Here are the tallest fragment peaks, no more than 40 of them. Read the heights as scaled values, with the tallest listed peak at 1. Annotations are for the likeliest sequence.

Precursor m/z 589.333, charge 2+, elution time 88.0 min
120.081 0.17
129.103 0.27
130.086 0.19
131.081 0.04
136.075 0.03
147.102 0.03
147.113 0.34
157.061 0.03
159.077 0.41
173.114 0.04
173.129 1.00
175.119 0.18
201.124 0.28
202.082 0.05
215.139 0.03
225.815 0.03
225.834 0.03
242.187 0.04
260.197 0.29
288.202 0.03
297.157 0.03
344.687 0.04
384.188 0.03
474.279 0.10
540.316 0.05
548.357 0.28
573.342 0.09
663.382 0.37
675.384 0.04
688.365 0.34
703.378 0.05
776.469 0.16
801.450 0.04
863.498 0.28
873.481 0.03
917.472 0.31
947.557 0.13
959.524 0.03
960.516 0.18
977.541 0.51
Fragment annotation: [(175.119, "y1 +R"), (288.202, "y2 +L"), (548.357, "y4 +FL"), (663.382, "y5 +D"), (776.469, "y6 +I"), (863.498, "y7 +S"), (977.541, "y8 +N"), (201.124, "b2 +SL"), (959.524, "y8-H2O"), (960.516, "y8-NH3"), (297.157, "b3-H2O"), (384.188, "b4-H2O"), (173.129, "a2"), (202.082, "NS internal"), (120.081, "imm. F")]
Possible peptides: {"SLNSIDFLLR": "near certain"}
Modifications: none
Molecular formula: C53H88N14O16
Matched intensity: 54%
Bonds covered: 7 of 9
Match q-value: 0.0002

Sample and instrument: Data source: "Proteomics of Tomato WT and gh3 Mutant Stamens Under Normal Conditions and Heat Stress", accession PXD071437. In terms of species, the sample is from Solanum lycopersicum. Sample details: strain: Micro-Tom; material: stamens from 10 mm floral buds. Proteins were digested with trypsin. Note that the instrument was Q Exactive.